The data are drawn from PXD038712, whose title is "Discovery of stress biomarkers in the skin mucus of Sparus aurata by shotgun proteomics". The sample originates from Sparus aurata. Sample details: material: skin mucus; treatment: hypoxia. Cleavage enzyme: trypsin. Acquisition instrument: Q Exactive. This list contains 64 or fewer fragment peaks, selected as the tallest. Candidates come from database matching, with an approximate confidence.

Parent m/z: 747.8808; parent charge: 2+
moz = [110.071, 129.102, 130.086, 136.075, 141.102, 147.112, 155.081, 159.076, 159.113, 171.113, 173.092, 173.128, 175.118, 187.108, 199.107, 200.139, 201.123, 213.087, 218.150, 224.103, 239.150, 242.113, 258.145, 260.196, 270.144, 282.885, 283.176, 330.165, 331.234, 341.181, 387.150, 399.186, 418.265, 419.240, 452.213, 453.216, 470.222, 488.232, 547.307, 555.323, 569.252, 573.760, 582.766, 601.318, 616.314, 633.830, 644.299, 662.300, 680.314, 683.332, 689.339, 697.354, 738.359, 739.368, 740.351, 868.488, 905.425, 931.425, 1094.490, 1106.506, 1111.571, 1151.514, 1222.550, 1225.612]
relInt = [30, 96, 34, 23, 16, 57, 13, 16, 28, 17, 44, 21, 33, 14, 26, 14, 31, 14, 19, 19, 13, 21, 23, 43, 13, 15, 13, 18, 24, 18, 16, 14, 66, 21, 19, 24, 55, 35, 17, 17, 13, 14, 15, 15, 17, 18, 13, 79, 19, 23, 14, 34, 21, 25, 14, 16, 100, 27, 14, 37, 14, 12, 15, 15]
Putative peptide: TPANDQAELHSLAK
Confidence: 99%
Modifications: none
Chemical formula: C63H103N19O23
Theoretical neutral mass: 1493.7474 Da
Cleavages seen: 10 of 13
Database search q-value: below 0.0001
Protein: Carboxypeptidase A1 (CPA1, A0A671V027)
Protein's organism: Sparus aurata
Precursor neutral mass: 1493.747 Da
Order not fixed by the main ion series: D5-Q6, A7-L9
Marked peaks: 110.071 H immonium | 129.102 y1-H2O | 130.086 y1-NH3 | 147.112 y1 | 171.113 a2 | 199.107 b2 | 200.139 y2-H2O | 201.123 y2-NH3 | 218.150 y2 | 270.144 b3 | 331.234 y3 | 418.265 y4 | 555.323 y5 | 573.760 b11-H2O²⁺ | 582.766 b11²⁺ | 697.354 y13²⁺ | 739.368 prec-NH3²⁺ | 868.488 y8 | 1111.571 y10 | 1225.612 y11